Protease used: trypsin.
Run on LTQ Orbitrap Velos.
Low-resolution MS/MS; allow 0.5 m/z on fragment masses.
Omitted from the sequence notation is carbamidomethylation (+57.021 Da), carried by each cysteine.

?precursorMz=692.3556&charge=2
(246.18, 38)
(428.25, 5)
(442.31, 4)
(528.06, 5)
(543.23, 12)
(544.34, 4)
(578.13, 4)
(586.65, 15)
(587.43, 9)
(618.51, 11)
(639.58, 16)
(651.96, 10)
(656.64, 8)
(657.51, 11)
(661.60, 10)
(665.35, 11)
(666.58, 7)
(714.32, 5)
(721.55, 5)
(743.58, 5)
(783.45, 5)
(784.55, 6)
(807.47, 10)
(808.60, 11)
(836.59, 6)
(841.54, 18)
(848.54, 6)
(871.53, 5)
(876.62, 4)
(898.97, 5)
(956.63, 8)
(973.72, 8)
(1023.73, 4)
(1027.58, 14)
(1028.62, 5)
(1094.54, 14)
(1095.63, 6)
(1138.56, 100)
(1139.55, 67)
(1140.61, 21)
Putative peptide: TVRGEGYLFDAR - confident, 99%
Precursor error: +1.7 ppm
Backbone bonds with an ion: 6 of 11
Measured neutral mass: 1382.697 Da
Order not fixed by the main ion series: T1-R3, G4-E5, Y7-L8, A11-R12
Marked peaks:
* 246.18 = y2 +AR
* 784.55 = y6
* 841.54 = y7 +G
* 1027.58 = y9 +GE
* 543.23 = b5
* 876.62 = b8 +GYL
* 1023.73 = b9 +F
* 1138.56 = b10 +D
* 848.54 = a8
* 544.34 = b5+i
* 1028.62 = y9+i
* 1139.55 = b10+i